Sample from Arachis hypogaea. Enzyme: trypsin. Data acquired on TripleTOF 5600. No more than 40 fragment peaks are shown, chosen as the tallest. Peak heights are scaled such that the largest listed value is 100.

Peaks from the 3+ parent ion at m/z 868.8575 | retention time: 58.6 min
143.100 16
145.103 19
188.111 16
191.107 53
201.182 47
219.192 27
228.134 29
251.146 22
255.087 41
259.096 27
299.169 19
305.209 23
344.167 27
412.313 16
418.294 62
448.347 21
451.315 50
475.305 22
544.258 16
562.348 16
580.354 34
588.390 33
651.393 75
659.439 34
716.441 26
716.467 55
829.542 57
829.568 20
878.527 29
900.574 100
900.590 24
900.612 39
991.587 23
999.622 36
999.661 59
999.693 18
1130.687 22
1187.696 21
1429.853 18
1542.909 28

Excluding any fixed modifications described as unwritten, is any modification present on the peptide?
Yes, the peptide has an iTRAQ 8-plex tag on the N-terminus and an iTRAQ 8-plex tag on K20.

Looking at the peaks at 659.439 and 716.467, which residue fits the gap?
Measured gap 57.028 versus residue mass 57.021: a match to glycine (G).

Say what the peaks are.
651.393 y3+; 418.294 b1+; 999.661 b8+; 829.542 b6+; 716.467 b5+; 451.315 y1+; 659.439 b4+; 580.354 y2+; 228.134 int NL; 878.527 y5+; 1542.909 b13+; 900.590 b7+; 305.209 tag ion; 1130.687 b9+; 1187.696 b10+; 299.169 int NLA; 562.348 y2-H2O+

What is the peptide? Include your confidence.
(+304.21)-IGLAGLAVMGQNLALNIAEK(+304.21)
Confidence in the match: 0.99

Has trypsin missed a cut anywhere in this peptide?
The peptide contains none.

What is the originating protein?
6-phosphogluconate dehydrogenase, decarboxylating (Ahy_A10g047332, A0A445B2A8), residues 23 to 42 (not unique: other genes encoding it, 1).